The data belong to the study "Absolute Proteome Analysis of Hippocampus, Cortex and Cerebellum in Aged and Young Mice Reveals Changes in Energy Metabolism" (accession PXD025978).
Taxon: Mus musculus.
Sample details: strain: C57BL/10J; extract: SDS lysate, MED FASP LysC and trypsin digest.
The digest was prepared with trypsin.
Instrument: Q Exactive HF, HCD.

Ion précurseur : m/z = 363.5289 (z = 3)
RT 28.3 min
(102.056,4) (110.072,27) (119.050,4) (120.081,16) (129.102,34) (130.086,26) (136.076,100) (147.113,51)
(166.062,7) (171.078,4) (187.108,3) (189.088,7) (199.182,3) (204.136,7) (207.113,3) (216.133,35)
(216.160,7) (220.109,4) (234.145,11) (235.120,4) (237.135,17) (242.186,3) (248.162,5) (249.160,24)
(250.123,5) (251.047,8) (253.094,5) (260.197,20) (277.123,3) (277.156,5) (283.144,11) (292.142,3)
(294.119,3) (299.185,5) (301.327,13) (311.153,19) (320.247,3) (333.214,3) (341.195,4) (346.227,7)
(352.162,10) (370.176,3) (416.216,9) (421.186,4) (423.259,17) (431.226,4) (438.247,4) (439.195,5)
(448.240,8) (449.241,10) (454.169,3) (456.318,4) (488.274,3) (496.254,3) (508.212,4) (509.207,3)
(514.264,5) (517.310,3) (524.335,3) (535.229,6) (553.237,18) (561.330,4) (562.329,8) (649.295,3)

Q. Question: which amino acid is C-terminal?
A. Lysine, symbol K.

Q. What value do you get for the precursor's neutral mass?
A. The expression (m/z − 1.00728) × 3 evaluates to 1087.565 Da.

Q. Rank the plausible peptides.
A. VHDSNIYIK
Conf.: very high

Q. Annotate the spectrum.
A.
110.072 → H immonium
129.102 → y1-H2O
130.086 → y1-NH3
136.076 → Y immonium
147.113 → y1
237.135 → b2
242.186 → y2-H2O
249.160 → int(IY-CO)
253.094 → int(HD)
260.197 → y2
277.123 → b5(2+)
277.156 → int(IY)
352.162 → b3
421.186 → b4-H2O
423.259 → y3
439.195 → b4
454.169 → int(HDSN)
535.229 → b5-H2O
553.237 → b5
649.295 → b6-NH3

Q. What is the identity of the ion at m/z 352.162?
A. The identity of the m/z 352.162 peak is b3: the first 3 residues (VHD), charge 1+.

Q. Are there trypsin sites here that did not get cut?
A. Missed sites: 0.

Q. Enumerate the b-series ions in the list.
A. b2, b3, b4 and b5.

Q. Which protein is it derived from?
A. Protein phosphatase 1H (Ppm1h, Q3UYC0), residues 398 to 406.